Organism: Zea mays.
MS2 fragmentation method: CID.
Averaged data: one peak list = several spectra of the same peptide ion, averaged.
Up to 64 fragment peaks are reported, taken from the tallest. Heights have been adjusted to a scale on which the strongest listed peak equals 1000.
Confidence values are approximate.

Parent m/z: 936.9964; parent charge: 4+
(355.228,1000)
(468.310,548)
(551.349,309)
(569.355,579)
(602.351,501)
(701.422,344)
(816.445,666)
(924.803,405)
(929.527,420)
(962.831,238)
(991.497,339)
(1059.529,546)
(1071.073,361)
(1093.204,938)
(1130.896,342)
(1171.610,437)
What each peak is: 602.351 [y5]; 701.422 [y6 +V]; 816.445 [y7 +D]; 929.527 [y8 +L]; 991.497 [y26^3]; 1059.529 [y28^3 +GF]; 1093.204 [y29^3 +T]; 1130.896 [y30^3 +L]; 355.228 [b3 +ILQ]; 468.310 [b4 +L]; 569.355 [b5 +T]; 1171.610 [b11]; 551.349 [b5-H2O]
Possible peptides: {"ILQLTGFSDPVYAEAFVTVHHYDIVLDVTVINR": "90%"}
Modified residues: none
Calculated monoisotopic mass: 3743.9563 Da